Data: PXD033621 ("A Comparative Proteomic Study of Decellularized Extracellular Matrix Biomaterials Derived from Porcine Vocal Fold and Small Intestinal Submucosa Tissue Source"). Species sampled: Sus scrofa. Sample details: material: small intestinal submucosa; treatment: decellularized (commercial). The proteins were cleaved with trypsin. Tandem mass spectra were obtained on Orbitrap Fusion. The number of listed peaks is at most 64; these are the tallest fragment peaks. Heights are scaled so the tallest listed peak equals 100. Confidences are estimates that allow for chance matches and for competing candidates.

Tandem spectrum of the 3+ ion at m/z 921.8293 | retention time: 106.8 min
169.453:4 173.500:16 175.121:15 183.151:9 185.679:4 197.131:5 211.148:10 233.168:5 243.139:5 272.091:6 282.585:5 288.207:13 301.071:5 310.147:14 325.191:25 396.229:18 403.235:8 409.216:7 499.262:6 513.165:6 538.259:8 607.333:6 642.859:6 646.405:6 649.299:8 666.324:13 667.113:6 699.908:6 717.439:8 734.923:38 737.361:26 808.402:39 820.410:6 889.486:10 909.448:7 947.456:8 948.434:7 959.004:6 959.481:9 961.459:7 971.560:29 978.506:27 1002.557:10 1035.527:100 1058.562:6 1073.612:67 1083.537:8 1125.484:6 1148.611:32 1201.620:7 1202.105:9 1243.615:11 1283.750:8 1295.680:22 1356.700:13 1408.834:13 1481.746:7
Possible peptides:
1. KLAYVAAGDLAPINAFIGGLAAQEVM(diox)K (prob. 0.90)
PTMs: dioxidation on M26; Formula: C125H203N31O37S; Monoisotopic mass: 2762.4677 Da; Intensity explained: 63%
Marked peaks: y2 (310.147), y3 (409.216), y4 (538.259), y5 (666.324), y6 (737.361), y7 (808.402), y9 (978.506), y10 (1035.527), y11 (1148.611), y12 (1295.680), b6 (646.405), b7 (717.439), b9 (889.486), b11 (1073.612), b13 (1283.750), b15++ (734.923), y5-NH3 (649.299), int(PI-CO) (183.151), int(PI) (211.148), int(PIN) (325.191), int(APIN) (396.229)